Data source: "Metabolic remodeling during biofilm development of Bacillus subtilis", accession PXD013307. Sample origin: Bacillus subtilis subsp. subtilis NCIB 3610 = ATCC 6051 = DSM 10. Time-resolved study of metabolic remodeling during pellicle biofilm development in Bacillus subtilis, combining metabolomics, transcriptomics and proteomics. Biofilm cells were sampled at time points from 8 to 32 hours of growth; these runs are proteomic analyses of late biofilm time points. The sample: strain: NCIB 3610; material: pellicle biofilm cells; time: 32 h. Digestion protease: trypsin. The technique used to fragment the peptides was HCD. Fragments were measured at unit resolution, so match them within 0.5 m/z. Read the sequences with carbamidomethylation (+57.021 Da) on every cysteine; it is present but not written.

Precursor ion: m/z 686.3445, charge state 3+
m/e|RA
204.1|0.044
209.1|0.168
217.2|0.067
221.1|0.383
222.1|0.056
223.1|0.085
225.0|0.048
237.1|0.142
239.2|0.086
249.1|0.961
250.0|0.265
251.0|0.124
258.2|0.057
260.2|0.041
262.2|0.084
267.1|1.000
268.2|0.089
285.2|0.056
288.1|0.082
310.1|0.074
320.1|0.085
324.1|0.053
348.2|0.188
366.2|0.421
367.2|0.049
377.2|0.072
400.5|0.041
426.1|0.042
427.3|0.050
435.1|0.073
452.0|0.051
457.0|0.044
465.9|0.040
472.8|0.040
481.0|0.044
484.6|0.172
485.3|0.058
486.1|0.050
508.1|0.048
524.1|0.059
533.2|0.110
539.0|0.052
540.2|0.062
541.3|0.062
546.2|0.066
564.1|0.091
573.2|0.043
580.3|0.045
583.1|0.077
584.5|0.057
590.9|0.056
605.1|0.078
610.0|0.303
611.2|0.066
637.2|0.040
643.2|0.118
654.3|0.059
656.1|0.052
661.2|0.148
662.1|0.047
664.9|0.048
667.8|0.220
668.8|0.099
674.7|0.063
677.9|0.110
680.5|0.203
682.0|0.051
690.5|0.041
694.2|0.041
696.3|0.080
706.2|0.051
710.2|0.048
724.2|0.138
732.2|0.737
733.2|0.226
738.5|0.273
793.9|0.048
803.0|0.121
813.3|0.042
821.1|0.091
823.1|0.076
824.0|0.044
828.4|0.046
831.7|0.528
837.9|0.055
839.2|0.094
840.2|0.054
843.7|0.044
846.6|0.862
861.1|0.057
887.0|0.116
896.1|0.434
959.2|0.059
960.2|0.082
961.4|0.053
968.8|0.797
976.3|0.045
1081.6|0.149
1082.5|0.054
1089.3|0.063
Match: EHVSEAADHLHVAQSAISR
Posterior probability: 99%
Mods: none
Molecular formula: C86H137N29O30
Monoisotopic mass: 2056.0086 Da
Error: +1.5 ppm
Bond coverage: 13 of 18
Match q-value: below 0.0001
Protein match: Transcriptional dual regulator GltC (gltC, P20668)
Neutral mass: 2056.012 Da
Identified fragments: 267.1 = b(2), 249.1 = b(2)-H2O, 846.6 = y(16)++, 732.2 = y(7), 831.7 = y(8), 896.1 = y(17)++, 366.2 = b(3), 610.0 = y(11)++, 738.5 = y(14)++, 733.2 = y(7) M+1, 667.8 = y(12)++, 680.5 = precursor-H2O+++, 348.2 = b(3)-H2O, 484.6 = y(9)++, 1081.6 = y(10), 661.2 = y(6), 724.2 = b(7), 803.0 = y(15)++, 887.0 = y(17)-H2O++, 533.2 = y(5), 839.2 = b(8), 239.2 = a(2), 262.2 = y(2), 696.3 = a(7), 435.1 = b(4)-H2O, 1089.3 = b(10), 541.3 = y(10)++, 1082.5 = y(10) M+1, 840.2 = b(8) M+1, 367.2 = b(3) M+1, 662.1 = y(6) M+1, 976.3 = b(9)